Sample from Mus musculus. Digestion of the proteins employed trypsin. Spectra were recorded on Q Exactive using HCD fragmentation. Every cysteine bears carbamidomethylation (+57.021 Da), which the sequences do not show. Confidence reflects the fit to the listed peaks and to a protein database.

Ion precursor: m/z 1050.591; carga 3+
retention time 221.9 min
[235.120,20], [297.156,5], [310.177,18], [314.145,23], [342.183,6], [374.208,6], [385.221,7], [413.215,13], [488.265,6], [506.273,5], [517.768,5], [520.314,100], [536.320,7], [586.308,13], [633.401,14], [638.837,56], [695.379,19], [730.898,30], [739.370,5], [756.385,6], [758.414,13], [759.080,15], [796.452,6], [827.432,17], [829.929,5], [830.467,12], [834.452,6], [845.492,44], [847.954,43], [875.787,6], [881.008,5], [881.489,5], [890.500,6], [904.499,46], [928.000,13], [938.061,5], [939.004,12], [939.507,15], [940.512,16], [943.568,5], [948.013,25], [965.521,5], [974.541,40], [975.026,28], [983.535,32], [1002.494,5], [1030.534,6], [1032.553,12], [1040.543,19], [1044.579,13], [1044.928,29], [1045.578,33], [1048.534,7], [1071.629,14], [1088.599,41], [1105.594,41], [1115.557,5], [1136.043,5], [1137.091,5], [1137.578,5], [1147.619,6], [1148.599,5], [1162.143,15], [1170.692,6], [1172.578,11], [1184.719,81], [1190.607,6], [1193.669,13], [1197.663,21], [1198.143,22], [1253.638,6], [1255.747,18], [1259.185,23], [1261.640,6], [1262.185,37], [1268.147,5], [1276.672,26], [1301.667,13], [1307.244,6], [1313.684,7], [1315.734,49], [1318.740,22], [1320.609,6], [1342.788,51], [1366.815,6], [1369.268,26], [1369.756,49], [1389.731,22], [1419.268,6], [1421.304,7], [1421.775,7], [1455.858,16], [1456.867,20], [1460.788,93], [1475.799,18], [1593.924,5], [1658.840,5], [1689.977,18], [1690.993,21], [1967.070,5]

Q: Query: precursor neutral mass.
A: Subtract 1.00728 from the m/z and multiply the result by 3: 3148.751 Da.

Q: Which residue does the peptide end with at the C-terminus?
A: Lysine, i.e. K.

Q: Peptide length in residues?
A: 28 residues in total.

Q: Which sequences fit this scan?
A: EALHERANLLEIAPHLSAPLPIMLPLYK
P(correct): 0.98

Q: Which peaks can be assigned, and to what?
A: internal-PH at 235.12; y2 at 310.18; internal-PIM at 342.18; y6-NH3++ at 374.21; internal-PHLSA at 506.27; b9++ at 517.77; y4 at 520.31; y5 at 633.40; b11++ at 638.84; b12++ at 695.38; b13++ at 730.90; y15++ at 845.49; b15++ at 847.95; y16++ at 881.01; b16++ at 904.50; b17-H2O++ at 939.00; b17-NH3++ at 939.51; b17++ at 948.01; b18-H2O++ at 974.54; b18-NH3++ at 975.03; b18++ at 983.54; p-H2O+++ at 1044.58; p-NH3+++ at 1044.93; b20++ at 1088.60; b10 at 1147.62; y10 at 1184.72; b22++ at 1193.67; y11 at 1255.75; b23++ at 1259.19; b11 at 1276.67; b24++ at 1315.73; y12 at 1342.79; b12 at 1389.73; y13 at 1455.86; y13 13C at 1456.87; b13 at 1460.79; y15 at 1689.98; y15 13C at 1690.99

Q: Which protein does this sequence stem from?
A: Glycerol-3-phosphate dehydrogenase, mitochondrial (Gpd2, Q64521), residues 139 to 166.

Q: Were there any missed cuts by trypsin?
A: 1 skipped, after R6.